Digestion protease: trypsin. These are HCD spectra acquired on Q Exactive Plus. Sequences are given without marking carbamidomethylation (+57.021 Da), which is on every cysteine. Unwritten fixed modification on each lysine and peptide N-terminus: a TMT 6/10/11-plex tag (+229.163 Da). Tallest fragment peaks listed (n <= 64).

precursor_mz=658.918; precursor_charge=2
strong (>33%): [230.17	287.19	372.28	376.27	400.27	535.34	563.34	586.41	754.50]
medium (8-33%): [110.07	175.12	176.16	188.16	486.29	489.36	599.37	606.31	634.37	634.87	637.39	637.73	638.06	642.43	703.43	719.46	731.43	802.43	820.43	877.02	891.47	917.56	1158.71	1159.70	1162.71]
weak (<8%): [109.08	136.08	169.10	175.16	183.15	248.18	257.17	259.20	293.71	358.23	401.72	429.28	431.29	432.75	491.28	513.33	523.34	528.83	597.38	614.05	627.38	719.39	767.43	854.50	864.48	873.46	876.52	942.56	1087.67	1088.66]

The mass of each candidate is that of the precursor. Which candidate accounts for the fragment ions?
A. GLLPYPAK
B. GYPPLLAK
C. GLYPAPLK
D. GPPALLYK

Which one? C, GLYPAPLK. b and y ions that find a matching peak: 4 for A, 2 for B, 9 for C and 2 for D.

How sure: 0.99
Annotated peaks: [(376.27, "y_1"), (489.36, "y_2"), (586.41, "y_3"), (754.50, "y_5"), (917.56, "y_6"), (287.19, "b_1"), (400.27, "b_2"), (563.34, "b_3"), (731.43, "b_5"), (259.20, "a_1"), (372.28, "a_2"), (535.34, "a_3"), (703.43, "a_5"), (169.10, "int. PA"), (136.08, "imm(Y)"), (230.17, "cleaved tag")]